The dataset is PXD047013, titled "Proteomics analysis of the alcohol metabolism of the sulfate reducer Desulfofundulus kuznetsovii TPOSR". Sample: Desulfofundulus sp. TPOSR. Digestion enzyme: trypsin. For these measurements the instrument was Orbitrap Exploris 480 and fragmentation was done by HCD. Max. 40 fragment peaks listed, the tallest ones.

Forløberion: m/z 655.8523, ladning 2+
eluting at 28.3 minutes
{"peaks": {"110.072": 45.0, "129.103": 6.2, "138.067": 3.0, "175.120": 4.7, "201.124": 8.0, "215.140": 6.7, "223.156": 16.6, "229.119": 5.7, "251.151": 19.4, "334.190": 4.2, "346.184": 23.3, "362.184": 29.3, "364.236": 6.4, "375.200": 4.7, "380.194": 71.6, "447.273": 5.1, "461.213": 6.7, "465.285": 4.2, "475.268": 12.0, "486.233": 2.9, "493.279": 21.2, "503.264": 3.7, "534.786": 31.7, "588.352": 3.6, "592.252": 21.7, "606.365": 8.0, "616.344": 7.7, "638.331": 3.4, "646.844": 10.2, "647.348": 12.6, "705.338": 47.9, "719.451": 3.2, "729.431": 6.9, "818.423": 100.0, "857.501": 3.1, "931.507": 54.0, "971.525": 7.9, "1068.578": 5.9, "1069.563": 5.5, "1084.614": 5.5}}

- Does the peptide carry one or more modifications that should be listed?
  Nope.

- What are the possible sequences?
  ELHIILMDNGR
Certainty: secure
Not ruled out: n/a

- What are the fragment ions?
  175.120 y1 | 346.184 y3 | 461.213 y4 | 592.252 y5 | 705.338 y6 | 818.423 y7 | 931.507 y8 | 534.786 y9++ | 380.194 b3 | 493.279 b4 | 606.365 b5 | 719.451 b6 | 362.184 b3-H2O | 475.268 b4-H2O | 588.352 b5-H2O | 215.140 a2 | 465.285 a4 | 646.844 precursor-H2O++ | 223.156 int. LH-CO | 251.151 int. LH | 364.236 int. LHI | 110.072 H immonium | 647.348 precursor-H2O++ isotope

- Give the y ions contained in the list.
  y1, y3, y4, y5, y6, y7, y8 and y9.

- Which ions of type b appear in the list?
  b3, b4, b5 and b6.

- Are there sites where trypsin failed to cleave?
  No site was missed.

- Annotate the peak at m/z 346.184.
  m/z 346.184, ion y3, the last 3 residues (NGR), charge 1+.